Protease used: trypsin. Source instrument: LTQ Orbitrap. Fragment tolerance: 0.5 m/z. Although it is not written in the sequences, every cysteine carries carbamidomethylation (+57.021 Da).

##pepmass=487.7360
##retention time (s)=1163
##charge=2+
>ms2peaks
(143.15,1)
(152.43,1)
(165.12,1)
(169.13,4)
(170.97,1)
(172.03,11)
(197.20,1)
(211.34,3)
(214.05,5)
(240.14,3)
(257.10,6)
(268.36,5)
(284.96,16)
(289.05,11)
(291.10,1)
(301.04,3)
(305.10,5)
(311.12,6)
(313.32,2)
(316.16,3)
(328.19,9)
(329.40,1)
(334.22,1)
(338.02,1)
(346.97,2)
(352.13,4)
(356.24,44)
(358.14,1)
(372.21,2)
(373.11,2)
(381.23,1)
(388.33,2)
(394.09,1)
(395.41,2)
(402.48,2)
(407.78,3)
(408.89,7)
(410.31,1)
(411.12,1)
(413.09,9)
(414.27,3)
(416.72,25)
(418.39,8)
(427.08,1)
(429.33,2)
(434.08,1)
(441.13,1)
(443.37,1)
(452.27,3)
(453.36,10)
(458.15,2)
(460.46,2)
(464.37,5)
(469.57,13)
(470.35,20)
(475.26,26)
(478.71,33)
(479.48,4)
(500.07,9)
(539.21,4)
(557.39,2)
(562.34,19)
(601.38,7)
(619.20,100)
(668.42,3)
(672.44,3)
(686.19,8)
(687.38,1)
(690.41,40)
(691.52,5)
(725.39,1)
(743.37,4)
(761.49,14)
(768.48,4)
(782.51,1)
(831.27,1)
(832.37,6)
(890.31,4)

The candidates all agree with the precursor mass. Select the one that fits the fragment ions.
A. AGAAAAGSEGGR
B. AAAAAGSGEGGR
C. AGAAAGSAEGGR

Option B, AAAAAGSGEGGR.

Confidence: 0.99
Labelled peaks:
ion	m/z
a4	257.10
b4	284.96
y3	289.05
a5	328.19
b5	356.24
b6	413.09
b6 M+1	414.27
y10++	416.72
y4	418.39
y11++	452.27
y5-NH3	458.15
y5	475.26
p-H2O++	478.71
b7	500.07
b8-H2O	539.21
y6	562.34
y7	619.20
b9	686.19
b9 M+1	687.38
y8	690.41
y8 M+1	691.52
y9	761.49
y10	832.37